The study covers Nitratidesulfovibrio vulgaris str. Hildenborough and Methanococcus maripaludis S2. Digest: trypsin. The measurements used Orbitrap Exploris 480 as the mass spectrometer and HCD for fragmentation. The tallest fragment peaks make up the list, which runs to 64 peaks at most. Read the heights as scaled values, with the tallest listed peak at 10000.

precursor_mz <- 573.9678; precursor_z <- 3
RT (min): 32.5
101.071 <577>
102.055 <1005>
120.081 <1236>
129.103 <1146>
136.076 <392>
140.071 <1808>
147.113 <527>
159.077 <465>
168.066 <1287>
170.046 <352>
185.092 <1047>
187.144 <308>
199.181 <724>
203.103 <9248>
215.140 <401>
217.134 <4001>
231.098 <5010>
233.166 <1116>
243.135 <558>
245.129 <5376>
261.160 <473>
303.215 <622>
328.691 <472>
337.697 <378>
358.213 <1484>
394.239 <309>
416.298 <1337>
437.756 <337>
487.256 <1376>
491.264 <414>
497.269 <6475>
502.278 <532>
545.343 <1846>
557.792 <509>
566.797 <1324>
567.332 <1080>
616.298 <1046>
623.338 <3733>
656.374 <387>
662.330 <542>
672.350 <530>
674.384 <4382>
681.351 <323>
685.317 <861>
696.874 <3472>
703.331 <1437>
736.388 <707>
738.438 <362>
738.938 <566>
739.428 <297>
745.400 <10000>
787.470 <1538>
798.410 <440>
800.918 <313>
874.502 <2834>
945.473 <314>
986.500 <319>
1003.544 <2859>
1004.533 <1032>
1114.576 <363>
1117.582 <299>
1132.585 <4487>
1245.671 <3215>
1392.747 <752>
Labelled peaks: 147.113 is y1; 303.215 is y2; 416.298 is y3; 545.343 is y4; 674.384 is y5; 337.697 is y5^2; 787.470 is y6; 394.239 is y6^2; 874.502 is y7; 437.756 is y7^2; 1003.544 is y8; 502.278 is y8^2; 1132.585 is y9; 566.797 is y9^2; 1245.671 is y10; 623.338 is y10^2; 1392.747 is y11; 696.874 is y11^2; 745.400 is y12^2; 497.269 is y12^3; 231.098 is b2; 129.103 is y1-18; 656.374 is y5-18; 328.691 is y5-18^2; 1114.576 is y9-18; 557.792 is y9-18^2; 736.388 is y12-18^2; 800.918 is y13-18^2; 203.103 is a2; 215.140 is int IE-28; 217.134 is int PF-28; 233.166 is int FI-28; 243.135 is int IE; 245.129 is int PF; 261.160 is int FI; 358.213 is int PFI; 487.256 is int EPFI; 616.298 is int PFIEE; 703.331 is int PFIEES; 102.055 is Imm-E; 120.081 is Imm-F
Proposed sequence: TEPFIEESIEEIRK (0.99)
Molecular formula: C76H122N18O27; Error: +5.2 ppm; Bond coverage: 12 of 13; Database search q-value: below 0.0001; From protein: GMP synthase [glutamine-hydrolyzing] subunit B (guaAB, Q6LYU3); Location: 4-17; Observed mass: 1718.882 Da; Order not fixed by the main ion series: T1-E2